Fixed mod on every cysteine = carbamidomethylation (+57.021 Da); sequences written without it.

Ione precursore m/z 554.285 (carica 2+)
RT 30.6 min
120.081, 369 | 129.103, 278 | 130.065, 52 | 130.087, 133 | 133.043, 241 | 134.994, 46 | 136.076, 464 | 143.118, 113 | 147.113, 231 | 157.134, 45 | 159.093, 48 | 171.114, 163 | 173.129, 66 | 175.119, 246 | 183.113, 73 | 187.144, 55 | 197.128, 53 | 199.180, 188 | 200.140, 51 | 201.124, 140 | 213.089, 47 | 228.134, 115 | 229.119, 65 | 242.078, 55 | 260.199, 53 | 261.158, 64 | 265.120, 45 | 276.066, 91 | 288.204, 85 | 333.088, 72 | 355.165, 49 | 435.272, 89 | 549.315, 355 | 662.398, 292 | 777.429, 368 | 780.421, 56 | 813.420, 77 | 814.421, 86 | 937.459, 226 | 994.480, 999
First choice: IGCDINFLR [0.99]
Elemental formula: C48H78N14O14S; Monoisotopic mass: 1106.5543 Da; Matched intensity: 65%; Residues whose order the peaks leave open: none
What each peak is:
120.081, 369 <immonium F> | 129.103, 278 <?> | 130.065, 52 <?> | 130.087, 133 <?> | 133.043, 241 <immonium C(cam)> | 134.994, 46 <?> | 136.076, 464 <?> | 143.118, 113 <a2> | 147.113, 231 <?> | 157.134, 45 <?> | 159.093, 48 <?> | 171.114, 163 <b2> | 173.129, 66 <?> | 175.119, 246 <y1> | 183.113, 73 <?> | 187.144, 55 <?> | 197.128, 53 <?> | 199.180, 188 <?> | 200.140, 51 <int IN-28> | 201.124, 140 <int DI-28> | 213.089, 47 <?> | 228.134, 115 <int IN> | 229.119, 65 <int DI> | 242.078, 55 <?> | 260.199, 53 <?> | 261.158, 64 <int FL> | 265.120, 45 <?> | 276.066, 91 <int CD> | 288.204, 85 <y2> | 333.088, 72 <int GCD> | 355.165, 49 <?> | 435.272, 89 <y3> | 549.315, 355 <y4> | 662.398, 292 <y5> | 777.429, 368 <y6> | 780.421, 56 <?> | 813.420, 77 <?> | 814.421, 86 <?> | 937.459, 226 <y7> | 994.480, 999 <y8>

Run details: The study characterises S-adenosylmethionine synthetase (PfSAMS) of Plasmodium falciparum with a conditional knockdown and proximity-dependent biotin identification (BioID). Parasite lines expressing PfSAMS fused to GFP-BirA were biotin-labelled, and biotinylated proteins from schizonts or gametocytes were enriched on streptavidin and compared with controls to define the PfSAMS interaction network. Experimental condition: organism: Plasmodium falciparum; strain: NF54; extract: streptavidin pull-down of biotinylated proteins; method: nanoLC-MS/MS Orbitrap Exploris 480 DDA positive mode. Digestion: trypsin. Ions fragmented via HCD.